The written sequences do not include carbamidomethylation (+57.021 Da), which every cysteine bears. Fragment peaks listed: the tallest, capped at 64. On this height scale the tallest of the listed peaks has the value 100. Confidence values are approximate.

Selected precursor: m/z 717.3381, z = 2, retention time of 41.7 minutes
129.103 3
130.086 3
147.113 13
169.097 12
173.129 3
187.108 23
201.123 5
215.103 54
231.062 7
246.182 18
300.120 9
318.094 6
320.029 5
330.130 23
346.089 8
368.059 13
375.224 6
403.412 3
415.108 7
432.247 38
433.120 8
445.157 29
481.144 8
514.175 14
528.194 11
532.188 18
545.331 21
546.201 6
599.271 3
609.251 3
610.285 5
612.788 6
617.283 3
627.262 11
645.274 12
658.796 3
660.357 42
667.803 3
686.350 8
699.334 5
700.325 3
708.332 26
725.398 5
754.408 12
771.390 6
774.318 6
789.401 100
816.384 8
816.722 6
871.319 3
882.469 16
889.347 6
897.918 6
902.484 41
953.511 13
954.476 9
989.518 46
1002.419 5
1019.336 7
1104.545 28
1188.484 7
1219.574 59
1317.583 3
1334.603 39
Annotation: y1 147.11 | y2 246.18 | y3 375.22 | y4 432.25 | y5 545.33 | y6 660.36 | y7 789.40 | y8 902.48 | y9 989.52 | y10 1104.55 | y11 1219.57 | y11²⁺ 610.29 | y12 1334.60 | y12²⁺ 667.80 | b2 215.10 | b3 330.13 | b4 445.16 | b5 532.19 | b6 645.27 | b7 774.32 | b8 889.35 | b11 1188.48 | y1-H2O 129.10 | y1-NH3 130.09 | y7-H2O 771.39 | y12-NH3 1317.58 | y12-H2O²⁺ 658.80 | b5-H2O 514.18 | b6-H2O 627.26 | a2 187.11 | a6 617.28 | p-H2O²⁺ 708.33 | internal-SI-CO 173.13 | internal-SI 201.12 | internal-DD 231.06 | internal-DDS 318.09 | internal-DDD 346.09 | internal-DDDS 433.12
Ranked matches: {"VDDDSIEDLGEVK": "99%"}
Modified residues: none | Precursor mass error: +3.3 ppm | Matched intensity: 79% | Residues the ladder does not order: none

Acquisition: Source organism: Homo sapiens. Precursor fragmentation: HCD.